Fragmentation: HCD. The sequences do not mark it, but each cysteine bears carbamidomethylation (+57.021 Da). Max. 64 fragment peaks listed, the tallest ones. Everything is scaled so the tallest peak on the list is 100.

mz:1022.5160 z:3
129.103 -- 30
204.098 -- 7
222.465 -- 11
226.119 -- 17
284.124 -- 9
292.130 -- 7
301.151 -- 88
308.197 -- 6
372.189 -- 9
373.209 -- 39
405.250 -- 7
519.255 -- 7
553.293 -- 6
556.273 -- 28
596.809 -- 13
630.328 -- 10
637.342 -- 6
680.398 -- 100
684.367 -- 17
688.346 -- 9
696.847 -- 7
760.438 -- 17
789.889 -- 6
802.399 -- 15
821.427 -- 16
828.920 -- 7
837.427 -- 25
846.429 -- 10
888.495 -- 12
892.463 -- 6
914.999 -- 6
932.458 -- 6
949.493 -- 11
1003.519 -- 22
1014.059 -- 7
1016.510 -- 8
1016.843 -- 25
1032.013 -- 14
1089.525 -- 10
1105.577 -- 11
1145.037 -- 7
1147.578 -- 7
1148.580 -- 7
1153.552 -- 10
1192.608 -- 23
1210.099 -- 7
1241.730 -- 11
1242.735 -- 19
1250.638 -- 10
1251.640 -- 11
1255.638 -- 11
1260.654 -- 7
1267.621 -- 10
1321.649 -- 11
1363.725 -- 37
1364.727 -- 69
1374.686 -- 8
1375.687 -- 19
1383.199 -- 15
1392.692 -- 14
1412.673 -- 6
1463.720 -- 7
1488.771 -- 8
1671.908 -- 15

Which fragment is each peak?
204.10 y(2), 226.12 int. PQ, 284.12 y(3)-NH3, 292.13 int. YQ, 301.15 y(3), 372.19 y(4), 405.25 b(3), 519.26 int. IYQN, 553.29 y(11)++, 556.27 y(6), 596.81 y(12)++, 630.33 b(5)-NH3, 684.37 y(7), 688.35 b(12)++, 696.85 y(14)++, 760.44 b(6), 821.43 y(8), 828.92 b(15)-NH3++, 837.43 b(15)++, 888.50 b(7), 932.46 y(9)-NH3, 949.49 y(9), 1003.52 b(8), 1016.51 prec-H2O+++, 1016.84 prec-NH3+++, 1032.01 y(21)++, 1089.53 y(22)++, 1105.58 y(11), 1145.04 y(23)-NH3++, 1147.58 b(10), 1148.58 b(10) iso1, 1153.55 y(23)++, 1192.61 y(12), 1210.10 y(24)++, 1255.64 b(23)++, 1260.65 b(11), 1321.65 y(13), 1374.69 y(14)-H2O, 1375.69 b(12), 1383.20 b(26)++, 1392.69 y(14), 1412.67 y(27)++, 1463.72 y(15), 1488.77 b(13)

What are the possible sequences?
#1 KIYQNIQDGSLDLNAAESGVQHKPSAPQG, 0.99

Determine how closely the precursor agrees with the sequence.
The m/z should be 1022.5144 in theory, so the error is +1.6 ppm.

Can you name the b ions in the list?
b3, b6, b7, b8, b10, b11, b12, b13, b15, b23 and b26.

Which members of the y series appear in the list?
y2, y3, y4, y6, y7, y8, y9, y11, y12, y13, y14, y15, y21, y22, y23, y24 and y27.